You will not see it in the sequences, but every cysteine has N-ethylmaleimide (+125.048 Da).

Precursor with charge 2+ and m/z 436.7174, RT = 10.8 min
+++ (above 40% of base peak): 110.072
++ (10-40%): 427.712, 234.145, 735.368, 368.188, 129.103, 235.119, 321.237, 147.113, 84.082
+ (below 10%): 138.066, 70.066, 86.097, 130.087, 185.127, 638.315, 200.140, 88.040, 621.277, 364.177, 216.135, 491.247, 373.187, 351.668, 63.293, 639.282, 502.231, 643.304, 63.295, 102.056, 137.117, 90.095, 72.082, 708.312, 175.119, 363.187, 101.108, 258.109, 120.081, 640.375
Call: HPFQESK [confident]
Molecular formula: C39H57N11O12 | Precursor mass error: +1.6 ppm | Explained intensity: 80% | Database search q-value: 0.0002 | Source protein: Nicotinate phosphoribosyltransferase (Naprt, Q9VQX4) | Neutral mass: 871.420 Da | Order not shown by the fragments: none
Assigned peaks: y(1) 147.113, y(2) 234.145, y(3) 363.187, y(4) 491.247, y(5) 638.315, y(6) 735.368, y(6)^2+ 368.188, b(2) 235.119, y(1)-H2O 129.103, y(1)-NH3 130.087, y(2)-H2O 216.135, b(3)-H2O 364.177, b(5)-H2O 621.277, b(6)-H2O 708.312, p-H2O^2+ 427.712, QE internal 258.109, PFQ internal 373.187, PFQE internal 502.231, immonium P 70.066, immonium K-NH3 84.082, immonium K 101.108, immonium E 102.056, immonium H 110.072, immonium F 120.081

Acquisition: Sample: Drosophila melanogaster. The sample: strain: S2R+; material: cells; silac mix: Hakai knockdown (heavy) vs lacZ control knockdown (light), forward. The digest was prepared with trypsin. How were the spectra acquired? On Q Exactive Plus, using HCD.